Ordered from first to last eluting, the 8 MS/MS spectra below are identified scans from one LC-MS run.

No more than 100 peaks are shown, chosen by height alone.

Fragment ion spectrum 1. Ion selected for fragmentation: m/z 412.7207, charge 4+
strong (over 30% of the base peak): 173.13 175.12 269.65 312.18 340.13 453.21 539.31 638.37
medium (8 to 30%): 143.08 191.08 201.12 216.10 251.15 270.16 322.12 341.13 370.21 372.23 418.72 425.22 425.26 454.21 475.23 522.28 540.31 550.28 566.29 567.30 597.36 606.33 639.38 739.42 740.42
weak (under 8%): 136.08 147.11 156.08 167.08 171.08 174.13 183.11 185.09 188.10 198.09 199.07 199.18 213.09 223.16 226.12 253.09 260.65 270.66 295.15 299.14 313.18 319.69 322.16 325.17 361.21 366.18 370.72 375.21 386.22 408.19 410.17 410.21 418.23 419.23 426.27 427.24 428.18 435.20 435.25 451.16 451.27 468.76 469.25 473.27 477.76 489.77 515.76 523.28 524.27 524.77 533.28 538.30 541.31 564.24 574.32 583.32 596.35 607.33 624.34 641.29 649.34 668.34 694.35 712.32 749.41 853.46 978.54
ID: SDHLIQTNTVNLHR
Certainty: 0.99
Peak labels: 539.31 [y4], 340.13 [b3], 453.21 [b4], 173.13 [internal-TV-28], 638.37 [y5], 312.18 [y2], 175.12 [y1], 566.29 [b5], 540.31 [y4 13C], 425.26 [y3], 739.42 [y6], 201.12 [internal-TV], 322.12 [b3-18], 425.22 [a4], 216.10 [internal-TN], 454.21 [b4 13C], 522.28 [y4-17], 639.38 [y5 13C], 251.15 [internal-HL], 370.21 [y6^2+], 341.13 [b3 13C], 418.72 [y7-17^2+], 740.42 [y6 13C], 567.30 [b5 13C], 319.69 [y5^2+], 253.09 [internal-DH], 694.35 [b6], 361.21 [y6-18^2+], 435.20 [b4-18], 366.18 [internal-DHL], 427.24 [y7^2+], 469.25 [y8-17^2+], 538.30 [a5], 477.76 [y8^2+], 188.10 [internal-TN-28], 853.46 [y7], 418.23 [y7-18^2+], 426.27 [y3 13C], 198.09 [internal-TN-18], 468.76 [y8-18^2+], 533.28 [y9-17^2+], 183.11 [internal-TV-18], 370.72 [y6^2+ 13C], 174.13 [internal-TV-28 13C], 295.15 [y2-17], 223.16 [internal-HL-28], 541.31 [y4 13C2], 313.18 [y2 13C], 419.23 [y7-17^2+ 13C], 523.28 [y4-17 13C]

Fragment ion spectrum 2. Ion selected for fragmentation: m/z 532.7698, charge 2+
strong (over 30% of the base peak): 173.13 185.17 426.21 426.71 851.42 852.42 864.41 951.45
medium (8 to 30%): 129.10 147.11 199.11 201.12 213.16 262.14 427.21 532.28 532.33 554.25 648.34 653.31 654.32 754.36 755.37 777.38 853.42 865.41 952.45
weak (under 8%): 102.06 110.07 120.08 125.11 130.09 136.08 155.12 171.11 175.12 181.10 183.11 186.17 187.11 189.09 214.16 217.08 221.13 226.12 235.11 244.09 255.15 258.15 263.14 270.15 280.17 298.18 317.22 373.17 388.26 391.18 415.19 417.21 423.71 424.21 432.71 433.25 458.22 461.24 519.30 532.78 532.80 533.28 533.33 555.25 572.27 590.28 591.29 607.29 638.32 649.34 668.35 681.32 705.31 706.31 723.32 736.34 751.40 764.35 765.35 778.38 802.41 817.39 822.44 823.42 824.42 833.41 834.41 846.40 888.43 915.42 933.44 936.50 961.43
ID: LSSEEMAGLK
Certainty: 0.99
Peak labels: 864.41 [y8], 951.45 [y9], 173.13 [a2], 201.12 [b2], 129.10 [y1-18], 865.41 [y8 13C], 648.34 [y6], 952.45 [y9 13C], 147.11 [y1], 777.38 [y7], 317.22 [y3], 519.30 [y5], 423.71 [y8-18^2+], 388.26 [y4], 933.44 [y9-18], 130.09 [y1-17], 270.15 [b3-18], 183.11 [b2-18], 649.34 [y6 13C], 778.38 [y7 13C], 846.40 [y8-18], 424.21 [y8-18^2+ 13C], 102.06 [imm E], 432.71 [y8^2+]
Likely interfering peptide: IVPTVYEDK (2+), giving 213.16 [b2], 262.14 [y2], 391.18 [y3], 554.25 [y4], 653.31 [y5], 754.36 [y6], 851.42 [y7]

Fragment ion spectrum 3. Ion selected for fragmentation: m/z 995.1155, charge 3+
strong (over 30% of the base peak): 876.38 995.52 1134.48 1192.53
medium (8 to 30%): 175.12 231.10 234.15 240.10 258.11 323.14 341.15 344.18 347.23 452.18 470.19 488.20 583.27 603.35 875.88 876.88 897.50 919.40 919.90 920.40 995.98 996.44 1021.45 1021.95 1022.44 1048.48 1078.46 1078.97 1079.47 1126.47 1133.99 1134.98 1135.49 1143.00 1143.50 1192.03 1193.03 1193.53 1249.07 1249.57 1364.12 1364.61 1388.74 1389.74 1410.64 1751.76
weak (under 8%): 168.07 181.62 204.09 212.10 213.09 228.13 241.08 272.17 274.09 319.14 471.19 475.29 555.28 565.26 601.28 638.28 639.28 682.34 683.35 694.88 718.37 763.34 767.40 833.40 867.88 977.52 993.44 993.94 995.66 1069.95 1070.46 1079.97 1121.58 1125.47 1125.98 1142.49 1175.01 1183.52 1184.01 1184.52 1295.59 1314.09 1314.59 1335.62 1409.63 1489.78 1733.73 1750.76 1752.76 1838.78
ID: EQTEIVQNGFSPEDNSC(cam)SKDDQQLSK
Certainty: 0.99
Peak labels: 1134.48 [y20-17^2+ 13C], 876.38 [y15^2+ 13C], 470.19 [b4-18], 919.90 [y16^2+ 13C], 1021.95 [y18^2+ 13C], 1134.98 [y20-17^2+ 13C2], 875.88 [y15^2+], 341.15 [b3-18], 919.40 [y16^2+], 876.88 [y15^2+ 13C2], 1143.00 [y20^2+ 13C], 258.11 [b2], 1133.99 [y20-17^2+], 1022.44 [y18^2+ 13C2], 583.27 [b5-18], 240.10 [b2-18], 920.40 [y16^2+ 13C2], 1135.49 [y20-17^2+ 13C3], 1143.50 [y20^2+ 13C2], 347.23 [y3], 344.18 [internal-TEI], 603.35 [y5], 234.15 [y2], 488.20 [b4], 1192.03 [y21^2+], 1021.45 [y18^2+], 1078.46 [y19^2+], 1070.46 [y19-17^2+ 13C], 1184.01 [y21-17^2+ 13C], 601.28 [b5], 718.37 [y6], 1184.52 [y21-17^2+ 13C2], 1142.49 [y20^2+], 471.19 [b4-18 13C], 1183.52 [y21-17^2+], 682.34 [b6-18], 1750.76 [y15], 833.40 [y7], 1069.95 [y19-17^2+], 475.29 [y4], 241.08 [b2-17], 1409.63 [y12], 1295.59 [y11], 319.14 [internal-NGF], 1733.73 [y15-17], 683.35 [b6-18 13C]

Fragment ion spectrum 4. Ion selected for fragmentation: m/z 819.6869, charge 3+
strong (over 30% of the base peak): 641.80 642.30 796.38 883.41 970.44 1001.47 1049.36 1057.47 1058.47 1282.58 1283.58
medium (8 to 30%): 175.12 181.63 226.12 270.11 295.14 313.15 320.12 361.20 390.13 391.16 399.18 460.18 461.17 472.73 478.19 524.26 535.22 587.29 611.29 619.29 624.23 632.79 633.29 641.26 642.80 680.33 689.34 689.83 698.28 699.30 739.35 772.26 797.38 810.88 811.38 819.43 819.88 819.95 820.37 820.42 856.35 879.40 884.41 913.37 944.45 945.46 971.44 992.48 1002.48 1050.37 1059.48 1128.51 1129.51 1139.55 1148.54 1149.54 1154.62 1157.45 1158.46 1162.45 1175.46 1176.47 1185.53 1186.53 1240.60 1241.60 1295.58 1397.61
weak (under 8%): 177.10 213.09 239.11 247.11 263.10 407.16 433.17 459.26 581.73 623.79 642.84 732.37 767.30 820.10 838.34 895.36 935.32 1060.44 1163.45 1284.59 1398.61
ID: QYDAYGSAGFDPGASSSGQSYWR
Certainty: 0.99
Peak labels: 641.80 [y12^2+], 1057.47 [y9], 1282.58 [y12], 642.30 [y12^2+ 13C], 883.41 [y7], 970.44 [y8], 796.38 [y6], 1058.47 [y9 13C], 1283.58 [y12 13C], 1185.53 [y11], 611.29 [y4], 361.20 [y2], 971.44 [y8 13C], 175.12 [y1], 698.28 [b6], 226.12 [internal-PGA], 1175.46 [b11], 461.17 [b4-17], 884.41 [y7 13C], 390.13 [b3-17], 797.38 [y6 13C], 1186.53 [y11 13C], 1157.45 [b11-18], 478.19 [b4], 699.30 [y13^2+], 1128.51 [y10], 642.80 [y12^2+ 13C2], 1176.47 [b11 13C], 641.26 [b5], 313.15 [internal-PGAS], 524.26 [y3], 270.11 [internal-DPG], 632.79 [y12-18^2+], 633.29 [y12-18^2+ 13C], 739.35 [y5], 1158.46 [b11-18 13C], 391.16 [internal-AGFD], 913.37 [b9], 624.23 [b5-17], 320.12 [internal-GFD], 460.18 [b4-18], 1129.51 [y10 13C], 1059.48 [y9 13C2], 1397.61 [y13], 856.35 [b8], 767.30 [b7-18], 213.09 [internal-DP], 1060.44 [b10], 1398.61 [y13 13C], 895.36 [b9-18], 263.10 [internal-FD], 1284.59 [y12 13C2], 838.34 [b8-18], 407.16 [b3]
Likely interfering peptide: DMHGDSEYNIM(ox)FGPDIC(cam)GPGTK (3+), giving 459.26 [y5], 619.29 [y6], 732.37 [y7], 772.26 [b7], 935.32 [b8], 944.45 [y9], 1001.47 [y10], 1049.36 [b9], 1148.54 [y11], 1162.45 [b10], 1295.58 [y12]

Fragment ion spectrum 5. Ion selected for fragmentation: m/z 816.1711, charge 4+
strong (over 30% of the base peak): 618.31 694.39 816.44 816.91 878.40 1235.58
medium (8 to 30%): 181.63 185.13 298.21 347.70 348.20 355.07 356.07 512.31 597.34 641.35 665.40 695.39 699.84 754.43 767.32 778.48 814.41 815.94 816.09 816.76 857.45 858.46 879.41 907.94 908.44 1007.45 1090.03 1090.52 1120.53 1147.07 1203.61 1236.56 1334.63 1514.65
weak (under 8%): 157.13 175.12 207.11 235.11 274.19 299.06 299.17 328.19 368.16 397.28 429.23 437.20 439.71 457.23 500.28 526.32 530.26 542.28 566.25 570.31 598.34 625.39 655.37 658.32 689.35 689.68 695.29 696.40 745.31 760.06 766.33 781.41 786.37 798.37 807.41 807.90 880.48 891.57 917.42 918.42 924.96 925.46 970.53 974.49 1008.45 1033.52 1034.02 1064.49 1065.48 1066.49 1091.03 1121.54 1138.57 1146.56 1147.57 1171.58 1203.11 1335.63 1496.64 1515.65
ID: (pyro)-QPVEEEASSKEESTPSKPVVGIIYPPPEVR
Certainty: 0.90
Peak labels: 694.39 [y6], 347.70 [y6^2+], 695.39 [y6 13C], 857.45 [y7], 597.34 [y5], 1514.65 [b14], 1090.03 [b21^2+], 1147.07 [b22^2+ 13C], 1090.52 [b21^2+ 13C], 858.46 [y7 13C], 348.20 [y6^2+ 13C], 1203.61 [b23^2+ 13C], 175.12 [y1], 1515.65 [b14 13C], 1146.56 [b22^2+], 695.29 [b6], 766.33 [b7], 1496.64 [b14-18], 299.17 [y5^2+], 970.53 [y8], 566.25 [b5], 598.34 [y5 13C], 437.20 [b4], 1147.57 [b22^2+ 13C2], 1203.11 [b23^2+], 500.28 [y4], 696.40 [y6 13C2], 274.19 [y2], 429.23 [y7^2+]
Likely interfering peptide: TKIDC(cam)DNLEQYFMQQGGGPDK (3+), giving 530.26 [y6], 658.32 [y7], 786.37 [y8], 917.42 [y9], 1064.49 [y10]

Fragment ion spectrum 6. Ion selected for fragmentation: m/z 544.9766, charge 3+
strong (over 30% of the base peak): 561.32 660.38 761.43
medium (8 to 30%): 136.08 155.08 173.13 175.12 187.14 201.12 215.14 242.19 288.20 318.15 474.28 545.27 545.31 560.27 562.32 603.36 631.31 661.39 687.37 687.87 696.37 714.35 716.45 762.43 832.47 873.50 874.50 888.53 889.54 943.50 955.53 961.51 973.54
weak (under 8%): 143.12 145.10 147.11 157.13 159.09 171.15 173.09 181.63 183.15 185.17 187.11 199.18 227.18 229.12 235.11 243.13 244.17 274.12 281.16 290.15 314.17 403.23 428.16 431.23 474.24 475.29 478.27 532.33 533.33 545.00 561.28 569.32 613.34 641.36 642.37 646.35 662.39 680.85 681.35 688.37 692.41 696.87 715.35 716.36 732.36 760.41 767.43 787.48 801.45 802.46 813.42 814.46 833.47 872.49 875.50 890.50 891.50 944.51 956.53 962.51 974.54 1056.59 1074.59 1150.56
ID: LKPGYLEATVSWLR
Certainty: 0.99
Peak labels: 561.32 [y4], 660.38 [y5], 761.43 [y6], 832.47 [y7], 562.32 [y4 13C], 474.28 [y3], 318.15 [internal-PGY], 242.19 [b2], 560.27 [internal-PGYLE], 175.12 [y1], 687.37 [y12-18^2+], 136.08 [imm Y], 687.87 [y12-18^2+ 13C], 661.39 [y5 13C], 961.51 [y8], 288.20 [y2], 215.14 [internal-LE-28], 631.31 [internal-PGYLEA], 955.53 [b9-18], 762.43 [y6 13C], 973.54 [b9], 155.08 [internal-PG], 696.37 [y12^2+], 943.50 [y8-18], 833.47 [y7 13C], 801.45 [b7], 431.23 [internal-PGYL], 159.09 [imm W], 872.49 [b8], 696.87 [y12^2+ 13C], 814.46 [y7-18], 688.37 [y12-18^2+ 13C2], 956.53 [b9-18 13C], 281.16 [y4^2+], 642.37 [y5-18], 478.27 [b9-18^2+], 760.41 [y13^2+], 802.46 [b7 13C], 662.39 [y5 13C2], 243.13 [internal-LE], 187.11 [internal-VS], 274.12 [internal-SW], 173.09 [internal-AT], 962.51 [y8 13C], 475.29 [y3 13C], 1056.59 [y9-18], 314.17 [internal-LEA], 1074.59 [y9], 145.10 [internal-AT-28], 974.54 [b9 13C], 561.28 [internal-PGYLE 13C], 474.24 [internal-TVSW], 944.51 [y8-18 13C]
Likely interfering peptide: TVTALAPFLR (2+), giving 201.12 [b2], 532.33 [y4], 603.36 [y5], 716.45 [y6], 787.48 [y7], 888.53 [y8]

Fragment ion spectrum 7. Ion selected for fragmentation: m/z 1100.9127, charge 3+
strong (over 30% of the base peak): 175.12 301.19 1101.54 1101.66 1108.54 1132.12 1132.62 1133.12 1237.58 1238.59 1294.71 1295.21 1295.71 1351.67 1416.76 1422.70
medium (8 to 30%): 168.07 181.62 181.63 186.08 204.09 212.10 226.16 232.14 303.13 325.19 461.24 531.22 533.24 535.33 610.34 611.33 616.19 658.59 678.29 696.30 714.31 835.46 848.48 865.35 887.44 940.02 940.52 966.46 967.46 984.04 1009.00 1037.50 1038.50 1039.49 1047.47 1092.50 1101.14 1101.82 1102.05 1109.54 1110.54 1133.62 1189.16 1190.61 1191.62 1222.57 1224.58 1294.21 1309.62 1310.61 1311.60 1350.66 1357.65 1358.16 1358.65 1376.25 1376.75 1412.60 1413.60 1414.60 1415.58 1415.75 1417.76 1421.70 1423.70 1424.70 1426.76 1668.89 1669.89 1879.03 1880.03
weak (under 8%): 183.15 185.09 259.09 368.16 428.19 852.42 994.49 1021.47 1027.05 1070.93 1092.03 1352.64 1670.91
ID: FSSGATYPNIPLSSPLPGVPKPVFATVDGQEK
Certainty: 0.90
Peak labels: 1132.62 [y22^2+ 13C], 1133.12 [y22^2+ 13C2], 1132.12 [y22^2+], 1422.70 [b14], 1416.76 [y13 13C], 1133.62 [y22^2+ 13C3], 1038.50 [b10], 1415.75 [y13], 1423.70 [b14 13C], 1669.89 [y16 13C], 461.24 [y4], 1294.21 [y25^2+], 1880.03 [y18 13C], 1668.89 [y16], 696.30 [b7-18], 1417.76 [y13 13C2], 1424.70 [b14 13C2], 533.24 [b6-18], 714.31 [b7], 1191.62 [y11 13C], 1190.61 [y11], 940.02 [y18^2+], 940.52 [y18^2+ 13C], 1879.03 [y18], 1021.47 [b10-17], 1670.91 [y16 13C2], 1027.05 [y20^2+], 994.49 [y9]

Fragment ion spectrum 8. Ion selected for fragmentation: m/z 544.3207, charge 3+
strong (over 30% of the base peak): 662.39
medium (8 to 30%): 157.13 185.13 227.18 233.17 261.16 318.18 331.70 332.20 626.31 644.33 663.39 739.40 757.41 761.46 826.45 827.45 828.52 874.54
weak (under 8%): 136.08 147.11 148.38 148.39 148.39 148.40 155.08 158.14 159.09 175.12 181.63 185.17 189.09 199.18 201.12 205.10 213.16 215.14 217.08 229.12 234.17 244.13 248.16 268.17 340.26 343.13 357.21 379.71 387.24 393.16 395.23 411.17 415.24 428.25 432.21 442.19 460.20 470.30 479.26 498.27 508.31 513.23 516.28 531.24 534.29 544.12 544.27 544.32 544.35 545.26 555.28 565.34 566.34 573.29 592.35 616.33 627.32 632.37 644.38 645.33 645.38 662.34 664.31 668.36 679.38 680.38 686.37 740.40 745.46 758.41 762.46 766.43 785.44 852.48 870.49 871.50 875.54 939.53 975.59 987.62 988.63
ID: AISESGVILVPGLFTK
Certainty: 0.99
Peak labels: 662.39 [y6], 663.39 [y6 13C], 331.70 [y6^2+], 157.13 [a2], 761.46 [y7], 757.41 [b8], 644.33 [b7], 227.18 [internal-IL], 332.20 [y6^2+ 13C], 874.54 [y8], 318.18 [internal-GLF], 739.40 [b8-18], 626.31 [b7-18], 185.13 [b2], 565.34 [y5], 268.17 [internal-PGL], 987.62 [y9], 395.23 [y3], 762.46 [y7 13C], 199.18 [internal-IL-28], 758.41 [b8 13C], 870.49 [b9], 875.54 [y8 13C], 415.24 [internal-PGLF], 645.33 [b7 13C], 644.38 [y6-18], 155.08 [internal-PG], 988.63 [y9 13C], 544.32 [precursor^3+], 852.48 [b9-18], 147.11 [y1], 516.28 [internal-PGLFT], 740.40 [b8-18 13C], 185.17 [internal-VI-28], 201.12 [internal-IS], 244.13 [internal-SGV], 616.33 [a7], 248.16 [y2], 217.08 [internal-SE], 508.31 [y4], 871.50 [b9 13C], 213.16 [internal-VI], 627.32 [b7-18 13C], 357.21 [internal-SGVI], 566.34 [y5 13C], 189.09 [internal-SE-28], 158.14 [a2 13C], 645.38 [y6-18 13C]
Likely interfering peptide: FLFSLFGQK (2+), giving 261.16 [b2], 479.26 [y4], 592.35 [y5], 679.38 [y6], 826.45 [y7], 939.53 [y8]

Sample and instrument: The sample was prepared from Cricetulus griseus. Sample details: strain: CHO-K1GS (non-antibody producing); material: cell pellet; medium: CD FortiCHO with 4 mM L-glutamine; treatment: cycloheximide before harvest; dose: 100 µg/ml for 5 min; time: 96 h (exponential phase). Peptides were generated by digestion with trypsin. How were the spectra acquired? On Orbitrap Eclipse, using HCD.